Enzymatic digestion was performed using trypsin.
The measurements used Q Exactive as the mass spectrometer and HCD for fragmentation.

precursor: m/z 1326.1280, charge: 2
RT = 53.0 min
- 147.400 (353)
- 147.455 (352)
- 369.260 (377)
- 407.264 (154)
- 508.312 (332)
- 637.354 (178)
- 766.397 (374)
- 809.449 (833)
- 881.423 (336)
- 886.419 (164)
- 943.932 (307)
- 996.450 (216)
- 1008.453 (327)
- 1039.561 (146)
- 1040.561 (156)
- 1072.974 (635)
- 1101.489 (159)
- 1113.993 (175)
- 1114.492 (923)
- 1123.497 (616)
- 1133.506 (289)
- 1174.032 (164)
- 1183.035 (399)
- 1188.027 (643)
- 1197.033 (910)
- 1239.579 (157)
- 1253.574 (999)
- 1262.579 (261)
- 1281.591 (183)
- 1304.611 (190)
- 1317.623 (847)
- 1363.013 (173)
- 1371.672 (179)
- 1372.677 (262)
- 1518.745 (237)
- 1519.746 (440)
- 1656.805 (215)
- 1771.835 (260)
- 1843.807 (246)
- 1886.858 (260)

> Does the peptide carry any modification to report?
Yes, report carbamidomethylation on C10 and deamidation on N16.

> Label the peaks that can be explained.
| m/z | ion |
|---|---|
| 407.264 | y3 +FLK |
| 508.312 | y4 +T |
| 637.354 | y5 +E |
| 766.397 | y6 +E |
| 881.423 | y7 +N(deam) |
| 996.450 | y8 +D |
| 1133.506 | y9 +H |
| 369.260 | b3 +LVR |
| 809.449 | b7 |
| 1039.561 | b9 +VM |
| 1371.672 | b12 +C(cam)TA |
| 1518.745 | b13 +F |
| 1113.993 | b19-H2O²⁺ |
| 1114.492 | b19-NH3²⁺ |
| 1188.027 | b20-NH3²⁺ |
| 1317.623 | parent-NH3²⁺ |
| 1040.561 | b9 isotope |
| 1372.677 | b12 isotope |

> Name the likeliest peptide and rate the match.
LVRPEVDVMC(cam)TAFHDN(deam)EETFLK [secure]

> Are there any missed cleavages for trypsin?
None were missed.